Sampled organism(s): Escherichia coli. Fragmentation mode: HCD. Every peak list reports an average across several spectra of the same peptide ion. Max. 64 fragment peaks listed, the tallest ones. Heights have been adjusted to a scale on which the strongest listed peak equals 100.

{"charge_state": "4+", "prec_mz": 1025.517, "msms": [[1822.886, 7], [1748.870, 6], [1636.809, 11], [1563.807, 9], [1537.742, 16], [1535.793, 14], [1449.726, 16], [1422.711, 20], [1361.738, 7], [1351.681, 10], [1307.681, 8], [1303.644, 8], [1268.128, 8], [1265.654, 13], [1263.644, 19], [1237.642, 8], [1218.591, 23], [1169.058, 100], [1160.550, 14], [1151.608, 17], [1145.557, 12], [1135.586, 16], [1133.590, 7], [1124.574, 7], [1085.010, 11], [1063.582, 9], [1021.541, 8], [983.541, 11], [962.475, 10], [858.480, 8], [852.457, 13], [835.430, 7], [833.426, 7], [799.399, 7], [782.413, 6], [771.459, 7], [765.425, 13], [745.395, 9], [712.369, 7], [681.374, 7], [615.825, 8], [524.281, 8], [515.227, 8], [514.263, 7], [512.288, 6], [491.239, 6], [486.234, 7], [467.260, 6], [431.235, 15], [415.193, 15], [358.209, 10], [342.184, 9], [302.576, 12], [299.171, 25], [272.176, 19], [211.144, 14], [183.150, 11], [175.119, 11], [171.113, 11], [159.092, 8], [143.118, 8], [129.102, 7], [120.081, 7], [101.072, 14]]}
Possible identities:
- AVQPGAQISPTTPLMAVVPATN[Deamidated]MWVDANFKETQIANMR, high
Mods: deamidation on N22 | Elemental formula: C180H288N48O55S3 | Calculated mass: 4098.0377 Da | Matched intensity: 38% | Cleavages seen: 18 of 37 | From protein: Multidrug export protein EmrA (emrA, P27303)
Ions assigned:
175.119 y1+
491.239 y4+
833.426 y7+
962.475 y8+
1237.642 y10+
1351.681 y11+
1422.711 y12+
1537.742 y13+
1636.809 y14+
1822.886 y15+
171.113 b2+
299.171 b3+
524.281 b6+
765.425 b8+
852.457 b9+
1151.608 b12+
1361.738 b14+
1563.807 b16+
1160.550 y20-H2O++
835.430 b9-NH3+
1133.590 b12-H2O+
143.118 a2+
342.184 int(PLM)
467.260 int(PGAQI)
512.288 int(PLMAV)
101.072 imm. Q
120.081 imm. F
159.092 imm. W